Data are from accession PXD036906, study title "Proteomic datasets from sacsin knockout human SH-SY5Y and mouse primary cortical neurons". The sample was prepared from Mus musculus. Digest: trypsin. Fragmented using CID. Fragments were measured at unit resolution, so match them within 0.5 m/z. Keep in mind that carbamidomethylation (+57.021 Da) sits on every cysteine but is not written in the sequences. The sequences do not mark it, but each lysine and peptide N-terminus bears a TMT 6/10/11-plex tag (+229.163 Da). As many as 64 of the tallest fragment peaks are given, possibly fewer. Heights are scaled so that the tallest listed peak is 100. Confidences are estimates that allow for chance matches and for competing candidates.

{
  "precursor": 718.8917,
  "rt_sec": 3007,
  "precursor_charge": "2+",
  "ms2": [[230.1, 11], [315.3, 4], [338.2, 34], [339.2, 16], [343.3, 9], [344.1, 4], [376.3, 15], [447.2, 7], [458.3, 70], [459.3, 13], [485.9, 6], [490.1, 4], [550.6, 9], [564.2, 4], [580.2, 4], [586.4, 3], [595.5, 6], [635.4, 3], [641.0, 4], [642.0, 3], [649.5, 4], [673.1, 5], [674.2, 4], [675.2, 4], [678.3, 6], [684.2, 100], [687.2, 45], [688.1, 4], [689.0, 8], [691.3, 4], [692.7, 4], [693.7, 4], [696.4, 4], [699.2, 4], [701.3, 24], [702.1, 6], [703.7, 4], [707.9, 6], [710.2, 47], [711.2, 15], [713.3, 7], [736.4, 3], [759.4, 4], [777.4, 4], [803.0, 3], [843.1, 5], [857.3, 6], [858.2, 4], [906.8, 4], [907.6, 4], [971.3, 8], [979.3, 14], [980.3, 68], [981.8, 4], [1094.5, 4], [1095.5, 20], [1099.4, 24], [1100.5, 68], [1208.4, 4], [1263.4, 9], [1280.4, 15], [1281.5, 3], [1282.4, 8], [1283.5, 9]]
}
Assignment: IDHYVLEYR
Certainty: high
Chemical formula: C64[13C]4H102N15[15N]O18
Calculated monoisotopic mass: 1435.7663 Da
Mass error: +1.8 ppm
Explained intensity: 24%
Backbone bonds with an ion: 4 of 8
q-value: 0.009
Source protein: Fibronectin type III and SPRY domain-containing protein 1 (Fsd1, Q7TPM6)
Residues: 195-203
Species: Mus musculus
Measured neutral mass: 1435.769 Da
What each peak is: y2 = 338.2, y8 = 1094.5, b1 = 343.3, b2 = 458.3, b3 = 595.5, b7(2+) = 550.6, a1 = 315.3, precursor-H2O(2+) = 710.2, b2+i = 459.3